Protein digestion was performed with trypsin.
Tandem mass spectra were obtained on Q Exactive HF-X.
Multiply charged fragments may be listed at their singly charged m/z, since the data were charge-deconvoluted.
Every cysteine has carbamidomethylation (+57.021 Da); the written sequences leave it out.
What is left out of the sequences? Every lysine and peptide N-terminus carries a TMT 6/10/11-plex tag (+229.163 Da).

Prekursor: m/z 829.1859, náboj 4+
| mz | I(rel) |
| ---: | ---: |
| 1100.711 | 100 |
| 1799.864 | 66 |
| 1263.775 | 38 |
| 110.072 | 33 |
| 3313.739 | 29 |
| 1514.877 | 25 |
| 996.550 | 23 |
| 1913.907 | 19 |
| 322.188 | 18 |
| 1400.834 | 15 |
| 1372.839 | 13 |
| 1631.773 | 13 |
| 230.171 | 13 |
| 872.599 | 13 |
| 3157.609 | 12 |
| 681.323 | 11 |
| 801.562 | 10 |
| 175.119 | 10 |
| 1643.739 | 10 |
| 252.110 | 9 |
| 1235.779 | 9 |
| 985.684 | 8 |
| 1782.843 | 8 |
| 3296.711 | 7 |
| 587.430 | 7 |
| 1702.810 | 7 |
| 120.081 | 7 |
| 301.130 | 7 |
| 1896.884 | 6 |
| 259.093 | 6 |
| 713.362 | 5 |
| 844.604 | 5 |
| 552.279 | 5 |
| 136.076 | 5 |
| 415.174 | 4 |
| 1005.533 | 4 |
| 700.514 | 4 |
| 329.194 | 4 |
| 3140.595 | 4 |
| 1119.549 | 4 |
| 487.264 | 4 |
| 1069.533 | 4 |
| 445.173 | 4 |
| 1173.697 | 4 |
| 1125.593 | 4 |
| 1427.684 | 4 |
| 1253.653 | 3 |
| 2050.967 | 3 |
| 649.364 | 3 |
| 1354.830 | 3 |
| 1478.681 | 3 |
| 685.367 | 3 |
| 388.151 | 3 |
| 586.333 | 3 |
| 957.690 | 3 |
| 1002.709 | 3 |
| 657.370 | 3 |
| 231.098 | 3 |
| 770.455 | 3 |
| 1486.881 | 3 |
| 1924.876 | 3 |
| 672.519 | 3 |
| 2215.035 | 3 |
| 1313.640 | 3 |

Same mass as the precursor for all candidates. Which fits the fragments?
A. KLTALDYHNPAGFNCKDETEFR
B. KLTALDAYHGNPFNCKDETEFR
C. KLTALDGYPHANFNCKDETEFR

A, sequence KLTALDYHNPAGFNCKDETEFR.

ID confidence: 0.99
Interpreted peaks: 1100.711 -> b6, 1799.864 -> y13, 1263.775 -> b7, 110.072 -> Imm-H, 3313.739 -> prec, 1514.877 -> b9, 1913.907 -> y14, 322.188 -> y2, 1400.834 -> b8, 1372.839 -> a8, 1631.773 -> y11, 230.171 -> tag ion, 872.599 -> b4, 681.323 -> y5, 801.562 -> b3, 175.119 -> y1, 252.110 -> int(HN), 1235.779 -> a7, 985.684 -> b5, 1782.843 -> y13-NH3, 587.430 -> b1, 1702.810 -> y12, 120.081 -> Imm-F, 301.130 -> int(YH), 1896.884 -> y14-NH3, 844.604 -> a4, 552.279 -> y4, 136.076 -> Imm-Y, 415.174 -> int(YHN), 700.514 -> b2, 1427.684 -> y9, 2050.967 -> y15, 957.690 -> a5, 231.098 -> int(ET), 1486.881 -> a9, 672.519 -> a2, 1313.640 -> y8